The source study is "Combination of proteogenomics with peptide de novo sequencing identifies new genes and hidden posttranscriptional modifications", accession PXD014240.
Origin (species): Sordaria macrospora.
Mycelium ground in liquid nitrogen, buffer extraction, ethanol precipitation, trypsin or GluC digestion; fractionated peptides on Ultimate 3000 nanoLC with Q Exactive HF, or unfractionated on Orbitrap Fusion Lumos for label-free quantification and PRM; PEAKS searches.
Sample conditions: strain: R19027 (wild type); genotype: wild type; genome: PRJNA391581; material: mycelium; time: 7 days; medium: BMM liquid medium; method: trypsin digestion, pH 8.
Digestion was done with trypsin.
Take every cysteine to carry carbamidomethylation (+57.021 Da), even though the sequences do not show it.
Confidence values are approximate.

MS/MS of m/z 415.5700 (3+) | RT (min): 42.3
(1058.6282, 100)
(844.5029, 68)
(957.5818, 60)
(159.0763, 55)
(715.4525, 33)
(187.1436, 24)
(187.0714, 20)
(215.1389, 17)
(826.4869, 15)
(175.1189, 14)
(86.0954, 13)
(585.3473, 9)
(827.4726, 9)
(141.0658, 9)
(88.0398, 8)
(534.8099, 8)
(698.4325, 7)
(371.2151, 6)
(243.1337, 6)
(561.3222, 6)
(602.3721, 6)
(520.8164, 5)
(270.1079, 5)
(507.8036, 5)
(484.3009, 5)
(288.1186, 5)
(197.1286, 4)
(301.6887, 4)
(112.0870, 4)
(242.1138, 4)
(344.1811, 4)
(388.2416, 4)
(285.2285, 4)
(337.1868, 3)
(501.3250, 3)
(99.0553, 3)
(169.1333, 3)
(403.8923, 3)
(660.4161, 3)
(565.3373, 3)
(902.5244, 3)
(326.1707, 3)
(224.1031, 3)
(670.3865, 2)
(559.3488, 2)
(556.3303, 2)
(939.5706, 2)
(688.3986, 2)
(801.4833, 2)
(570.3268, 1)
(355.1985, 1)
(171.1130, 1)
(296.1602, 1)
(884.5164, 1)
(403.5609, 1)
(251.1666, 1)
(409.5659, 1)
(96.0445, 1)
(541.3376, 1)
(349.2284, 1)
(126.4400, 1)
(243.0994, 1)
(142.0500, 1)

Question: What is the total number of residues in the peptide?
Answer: 11 residues.

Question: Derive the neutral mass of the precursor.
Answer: Take the m/z, subtract 1.00728, multiply what remains by 3, and you get 1243.688 Da.

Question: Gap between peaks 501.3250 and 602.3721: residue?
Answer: It works out to 101.0471, which fits threonine (T) (residue mass 101.0477).

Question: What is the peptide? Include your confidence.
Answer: DATLELTLGRR
Confidence: high, 99%

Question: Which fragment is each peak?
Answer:
m/z 175.1189: y1
m/z 388.2416: y3
m/z 501.3250: y4
m/z 251.1666: y4 2+
m/z 602.3721: y5
m/z 301.6887: y5 2+
m/z 715.4525: y6
m/z 844.5029: y7
m/z 957.5818: y8
m/z 1058.6282: y9
m/z 565.3373: y10 2+
m/z 187.0714: b2
m/z 288.1186: b3
m/z 371.2151: y3-NH3
m/z 484.3009: y4-NH3
m/z 585.3473: y5-NH3
m/z 698.4325: y6-NH3
m/z 349.2284: y6-H2O 2+
m/z 826.4869: y7-H2O
m/z 827.4726: y7-NH3
m/z 939.5706: y8-H2O
m/z 520.8164: y9-H2O 2+
m/z 556.3303: y10-H2O 2+
m/z 270.1079: b3-H2O
m/z 88.0398: a1
m/z 159.0763: a2
m/z 409.5659: parent-H2O 3+
m/z 171.1130: int LG
m/z 187.1436: int TL-CO
m/z 197.1286: int TL-H2O
m/z 215.1389: int TL
m/z 243.1337: int LE
m/z 326.1707: int TLE-H2O
m/z 344.1811: int TLE
m/z 86.0954: imm. L/I
m/z 112.0870: imm. R-NH3

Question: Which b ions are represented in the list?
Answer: b2 and b3.

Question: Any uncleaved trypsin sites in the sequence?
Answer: 1 skipped, after R10.

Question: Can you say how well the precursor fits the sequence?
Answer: Calculation gives m/z 415.5701, hence an error of -0.2 ppm.

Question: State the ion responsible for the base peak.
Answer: m/z 1058.6282 is labelled y9, which refers to the last 9 residues (TLELTLGRR), charge 1+.